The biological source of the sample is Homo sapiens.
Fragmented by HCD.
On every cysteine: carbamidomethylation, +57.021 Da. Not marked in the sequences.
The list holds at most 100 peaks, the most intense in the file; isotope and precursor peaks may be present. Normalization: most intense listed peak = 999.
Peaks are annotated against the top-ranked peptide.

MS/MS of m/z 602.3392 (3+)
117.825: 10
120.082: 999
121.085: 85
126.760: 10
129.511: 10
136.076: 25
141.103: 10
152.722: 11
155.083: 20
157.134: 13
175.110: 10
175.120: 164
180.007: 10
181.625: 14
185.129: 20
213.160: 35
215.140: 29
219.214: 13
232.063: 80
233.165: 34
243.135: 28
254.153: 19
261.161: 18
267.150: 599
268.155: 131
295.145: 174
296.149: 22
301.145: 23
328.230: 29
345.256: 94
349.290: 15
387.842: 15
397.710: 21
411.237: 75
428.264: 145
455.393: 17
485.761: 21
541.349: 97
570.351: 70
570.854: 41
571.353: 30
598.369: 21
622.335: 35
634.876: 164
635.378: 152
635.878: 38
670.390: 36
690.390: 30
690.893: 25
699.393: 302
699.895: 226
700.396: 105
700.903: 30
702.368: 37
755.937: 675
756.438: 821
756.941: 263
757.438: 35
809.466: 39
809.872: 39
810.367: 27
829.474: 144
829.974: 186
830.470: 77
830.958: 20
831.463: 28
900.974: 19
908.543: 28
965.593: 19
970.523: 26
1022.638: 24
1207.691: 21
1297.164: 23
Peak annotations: y2 +GV = 175.110 | y6 = 670.390 | y10++ = 570.351 | y11++ +E = 634.876 | y12++ +E = 699.393 | y13++ +L = 755.937 | y14++ +F = 829.474 | b2 +FF = 295.145 | y3-H2O = 254.153 | y7-NH3 = 809.466 | y8-NH3 = 908.543 | y12-H2O++ = 690.390 | b11-NH3++ = 702.368 | a2 = 267.150 | PG internal = 155.083 | LV internal = 213.160 | TL internal = 215.140 | FL-CO internal = 233.165 | LE internal = 243.135 | FL internal = 261.161 | Imm-F = 120.082 | Imm-F M+1 = 121.085 | a2 M+1 = 268.155 | b2 M+1 = 296.149 | y10++ M+1 = 570.854 | y10++ M+2 = 571.353 | y11++ M+1 = 635.378 | y11++ M+2 = 635.878 | y12-H2O++ M+1 = 690.893 | y12++ M+1 = 699.895 | y12++ M+2 = 700.396 | y12++ M+3 = 700.903 | y13++ M+1 = 756.438 | y13++ M+2 = 756.941 | y13++ M+3 = 757.438 | y14++ M+1 = 829.974 | y14++ M+2 = 830.470
Interpretation: FFLEETLVRRELPGV 90%
Modifications: none
Formula: C84H133N21O23
Theoretical neutral mass: 1803.9883 Da
Bond coverage: 7 of 14
From protein: Opioid growth factor receptor (OGFR, Q9NZT2)
Residues: 235-249
Protein's organism: Homo sapiens
Precursor neutral mass: 1803.996 Da
Residues the ladder does not order: T6-R9, R10-P13, G14-V15